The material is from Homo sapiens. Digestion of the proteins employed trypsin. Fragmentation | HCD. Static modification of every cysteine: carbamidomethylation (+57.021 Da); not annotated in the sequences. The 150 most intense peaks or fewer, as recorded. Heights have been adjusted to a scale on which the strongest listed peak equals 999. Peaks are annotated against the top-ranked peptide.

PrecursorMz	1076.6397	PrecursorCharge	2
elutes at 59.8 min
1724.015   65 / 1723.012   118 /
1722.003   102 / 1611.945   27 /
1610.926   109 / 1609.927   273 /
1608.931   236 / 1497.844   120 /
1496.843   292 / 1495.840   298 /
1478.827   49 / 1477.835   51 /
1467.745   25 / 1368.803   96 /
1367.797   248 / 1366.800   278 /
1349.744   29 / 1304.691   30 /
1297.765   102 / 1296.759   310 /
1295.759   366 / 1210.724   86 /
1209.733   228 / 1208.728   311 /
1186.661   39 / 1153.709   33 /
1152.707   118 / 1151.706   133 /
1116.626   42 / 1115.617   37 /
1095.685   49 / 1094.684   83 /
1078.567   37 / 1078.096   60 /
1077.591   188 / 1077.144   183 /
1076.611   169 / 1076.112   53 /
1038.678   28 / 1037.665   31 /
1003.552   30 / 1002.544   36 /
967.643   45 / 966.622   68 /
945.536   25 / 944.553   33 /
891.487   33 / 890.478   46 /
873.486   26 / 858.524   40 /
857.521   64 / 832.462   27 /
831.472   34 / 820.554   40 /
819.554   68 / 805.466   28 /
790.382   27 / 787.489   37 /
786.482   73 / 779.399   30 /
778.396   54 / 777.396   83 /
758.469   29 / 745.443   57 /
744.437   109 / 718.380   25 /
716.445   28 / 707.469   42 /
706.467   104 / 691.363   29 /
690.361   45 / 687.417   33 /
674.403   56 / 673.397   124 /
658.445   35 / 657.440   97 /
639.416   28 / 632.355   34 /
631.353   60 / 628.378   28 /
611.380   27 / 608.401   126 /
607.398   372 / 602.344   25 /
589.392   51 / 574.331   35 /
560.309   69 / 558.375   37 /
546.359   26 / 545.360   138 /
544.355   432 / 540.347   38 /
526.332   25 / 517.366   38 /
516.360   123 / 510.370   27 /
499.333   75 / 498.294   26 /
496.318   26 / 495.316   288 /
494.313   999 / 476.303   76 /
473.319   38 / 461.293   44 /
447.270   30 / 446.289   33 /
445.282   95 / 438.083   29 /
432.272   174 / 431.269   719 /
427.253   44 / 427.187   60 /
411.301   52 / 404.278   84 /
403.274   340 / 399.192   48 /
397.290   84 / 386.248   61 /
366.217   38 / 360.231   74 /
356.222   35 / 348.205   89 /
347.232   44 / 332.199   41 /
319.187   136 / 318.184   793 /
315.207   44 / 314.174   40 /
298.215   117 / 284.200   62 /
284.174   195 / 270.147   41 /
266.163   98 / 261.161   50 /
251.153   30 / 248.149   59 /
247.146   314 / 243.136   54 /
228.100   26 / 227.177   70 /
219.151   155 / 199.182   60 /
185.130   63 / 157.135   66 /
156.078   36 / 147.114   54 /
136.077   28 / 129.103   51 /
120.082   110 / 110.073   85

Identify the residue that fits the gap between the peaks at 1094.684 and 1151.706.
The peaks are 57.022 apart, matching glycine (G) with residue mass 57.021.

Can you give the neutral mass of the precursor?
Computed: 2151.265 Da. Method: (m/z − 1.00728) × 2.

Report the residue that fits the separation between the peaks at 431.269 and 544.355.
They sit 113.086 apart, and that matches leucine or isoleucine (L/I) (residue mass 113.084).

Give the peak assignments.
y1: 147.114
y2: 284.174
y4: 494.313
y5: 607.398
y6: 706.467
y7: 819.554
y8: 966.622
y9: 1037.665
y10: 1094.684
y11: 1151.706
y12: 1208.728
y13: 1295.759
y14: 1366.800
y15: 1495.840
y16: 1608.931
y17: 1722.003
b2: 247.146
b3: 318.184
b4: 431.269
b5: 544.355
b6: 657.440
b7: 786.482
b8: 857.521
b9: 944.553
b12: 1115.617
b13: 1186.661
y1-H2O: 129.103
y2-H2O: 266.163
y4-H2O: 476.303
y15-H2O: 1477.835
a2: 219.151
a4: 403.274
a5: 516.360
internal AI-CO: 157.135
internal AI: 185.130
internal II-CO: 199.182
internal II: 227.177
internal IE: 243.136
internal LH: 251.153
internal FL: 261.161
internal VAI: 284.200
internal AII: 298.215
internal IEA: 314.174
internal AFL: 332.199
internal PLH: 348.205
internal IIE: 356.222
internal FLV: 360.231
internal AIII: 411.301
internal LPLH: 461.293
internal FLVL: 473.319
immonium H: 110.073
immonium F: 120.082
b2 M+1: 248.149
b3 M+1: 319.187
a4 M+1: 404.278
b4 M+1: 432.272
y4 M+1: 495.316
y4 M+2: 496.318
a5 M+1: 517.366
b5 M+1: 545.360
b5 M+2: 546.359
y5 M+1: 608.401
b6 M+1: 658.445
y6 M+1: 707.469
b7 M+1: 787.489
y7 M+1: 820.554
b8 M+1: 858.524
y9 M+1: 1038.678
y10 M+1: 1095.685
b12 M+1: 1116.626
y11 M+1: 1152.707
y11 M+2: 1153.709
y12 M+1: 1209.733
y13 M+1: 1296.759
y13 M+2: 1297.765
y14 M+1: 1367.797
y14 M+2: 1368.803
y15-H2O M+1: 1478.827
y15 M+1: 1496.843
y15 M+2: 1497.844
y16 M+1: 1609.927
y16 M+2: 1610.926
y17 M+1: 1723.012
y17 M+2: 1724.015

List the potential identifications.
1. FVAIIIEASGGGAFLVLPLHK (high, 99%)